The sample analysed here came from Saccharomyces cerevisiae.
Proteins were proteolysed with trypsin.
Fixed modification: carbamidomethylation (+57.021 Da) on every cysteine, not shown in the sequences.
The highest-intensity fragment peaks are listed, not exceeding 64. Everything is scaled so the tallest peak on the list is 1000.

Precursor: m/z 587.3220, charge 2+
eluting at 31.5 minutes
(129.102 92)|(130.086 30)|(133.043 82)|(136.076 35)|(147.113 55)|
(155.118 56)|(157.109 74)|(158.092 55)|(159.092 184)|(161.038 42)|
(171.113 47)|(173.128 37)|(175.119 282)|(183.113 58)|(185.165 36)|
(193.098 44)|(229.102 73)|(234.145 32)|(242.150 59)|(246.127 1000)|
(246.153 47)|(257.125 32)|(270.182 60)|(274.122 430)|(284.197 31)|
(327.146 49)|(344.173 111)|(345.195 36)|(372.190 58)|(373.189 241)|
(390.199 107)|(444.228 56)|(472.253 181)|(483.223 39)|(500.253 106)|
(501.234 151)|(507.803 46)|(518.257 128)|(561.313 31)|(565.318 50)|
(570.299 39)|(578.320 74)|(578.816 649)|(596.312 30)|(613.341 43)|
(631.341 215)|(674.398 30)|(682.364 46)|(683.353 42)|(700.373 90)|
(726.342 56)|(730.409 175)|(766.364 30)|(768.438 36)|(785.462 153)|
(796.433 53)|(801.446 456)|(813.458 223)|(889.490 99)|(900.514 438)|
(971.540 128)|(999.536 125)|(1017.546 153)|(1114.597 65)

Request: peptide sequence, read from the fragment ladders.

The precursor's neutral mass is 1172.629 Da, given m/z 587.3220 and charge 2+.

y ladder (C-terminus first), start = water + proton (19.018):
y1 147.113: +128.095 = K
y3 390.199: +243.086 = a gap consistent with D + Q, or E + N, or G + W
y4 518.257: +128.058 = Q
y5 631.341: +113.084 = L/I
y6 730.409: +99.068 = V
y7 801.446: +71.037 = A
y8 900.514: +99.068 = V
Last y ion to whole peptide (MH+): 273.12 = a gap consistent with C(+57.02) + L/I, or S + W

b series, N-terminal residue first, counted from a proton (1.007):
b2 274.122: +273.115 = a gap consistent with C(+57.02) + L/I, or S + W
b3 373.189: +99.067 = V
b4 444.228: +71.039 = A

Reading, N- to C-terminus: [gap 273.115]VAVLQ[gap 243.086]K (unresolved stretches are given as masses). Leu and Ile weigh the same, so both are written L.

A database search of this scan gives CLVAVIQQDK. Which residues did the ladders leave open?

Gap 273.115 -> C[Carbamidomethyl]L (273.115)
Gap 243.086 -> QD (243.086)
Peptide mass: 1172.622 Da (calculated).

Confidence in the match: strong, 90%
Fragment matches: y1 +K (147.113); y3 +QD (390.199); y4 +Q (518.257); y5 +I (631.341); y6 +V (730.409); y7 +A (801.446); y8 +V (900.514); b2 +CL (274.122); b3 +V (373.189); b4 +A (444.228); y1-18 (129.102); y1-17 (130.086); y3-18 (372.190); y4-17 (501.234); a1 (133.043); a2 (246.127); a3 (345.195); VA internal (171.113); IQ internal (242.150); QQ internal (257.125); VAV internal (270.182); LVA internal (284.197)